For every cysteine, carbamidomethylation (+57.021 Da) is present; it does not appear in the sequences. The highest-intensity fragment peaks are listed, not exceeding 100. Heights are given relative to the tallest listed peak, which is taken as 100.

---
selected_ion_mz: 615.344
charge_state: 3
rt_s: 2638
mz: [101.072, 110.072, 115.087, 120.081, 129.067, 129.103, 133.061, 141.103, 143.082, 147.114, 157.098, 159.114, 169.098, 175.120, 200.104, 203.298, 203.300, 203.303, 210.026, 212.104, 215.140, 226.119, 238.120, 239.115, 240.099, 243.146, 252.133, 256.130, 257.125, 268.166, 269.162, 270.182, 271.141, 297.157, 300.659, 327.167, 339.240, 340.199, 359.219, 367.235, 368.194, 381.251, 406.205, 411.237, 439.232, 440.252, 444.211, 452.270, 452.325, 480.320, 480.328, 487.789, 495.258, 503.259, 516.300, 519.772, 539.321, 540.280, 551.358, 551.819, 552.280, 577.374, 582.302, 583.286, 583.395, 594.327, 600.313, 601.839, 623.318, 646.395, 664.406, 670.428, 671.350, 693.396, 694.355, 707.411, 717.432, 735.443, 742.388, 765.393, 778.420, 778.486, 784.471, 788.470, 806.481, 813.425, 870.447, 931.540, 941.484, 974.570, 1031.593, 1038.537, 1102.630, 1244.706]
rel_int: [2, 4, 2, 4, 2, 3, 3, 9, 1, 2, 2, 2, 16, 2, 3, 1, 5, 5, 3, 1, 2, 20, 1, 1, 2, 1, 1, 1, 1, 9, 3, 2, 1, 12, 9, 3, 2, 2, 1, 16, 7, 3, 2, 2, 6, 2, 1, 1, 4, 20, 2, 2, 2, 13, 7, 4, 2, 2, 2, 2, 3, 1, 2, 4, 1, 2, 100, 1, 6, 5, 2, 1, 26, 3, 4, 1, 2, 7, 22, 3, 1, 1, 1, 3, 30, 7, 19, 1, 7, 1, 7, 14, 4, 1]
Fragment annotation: 600.313 [y6]; 806.481 [b9]; 671.350 [y7]; 742.388 [y8]; 226.119 [internal PAG]; 480.320 [b5]; 870.447 [y10]; 169.098 [b2]; 367.235 [b4]; 1038.537 [y12]; 503.259 [y5]; 297.157 [internal APAG]; 268.166 [b3]; 300.659 [y6++]; 141.103 [a2]; 368.194 [internal PAGAA]; 941.484 [y11]; 813.425 [y9]; 1031.593 [b12]; 735.443 [b8]; 439.232 [internal PAGAAA]; 646.395 [b7-H2O]; 1102.630 [b13]; 452.325 [a5]; 583.286 [y6-NH3]; 519.772 [y12++]; 327.167 [internal PSAA]; 788.470 [b9-H2O]; 200.104 [internal AGA]; 175.120 [y1]; 582.302 [y6-H2O]; 717.432 [b8-H2O]; 664.406 [b7]; 406.205 [y4]; 101.072 [internal AG-CO]; 115.087 [internal AA-CO]; 339.240 [a4]; 129.067 [internal AG]; 495.258 [internal PSAAPA]; 270.182 [internal AVV]; 271.141 [internal AGAA]; 256.130 [internal PSA]; 1244.706 [b15]; 974.570 [b11]; 778.486 [a9]; 238.120 [internal PSA-H2O]; 143.082 [internal AA]; 577.374 [b6]; 252.133 [y5++]
Proposed peptide: PAVVLPSAAPAGAAAPPSGSR
Confidence: secure, 99%
Alternatives: none
Elemental formula: C81H134N24O25 | Monoisotopic mass: 1842.9952 Da | Share of listed intensity explained: 80% | Bonds covered: 17 of 20

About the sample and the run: The analysed material came from Homo sapiens. Experimental condition: strain: U2OS; material: cells; method: Q Exactive HF; fraction: F3. The protease here was trypsin. Fragmentation by HCD.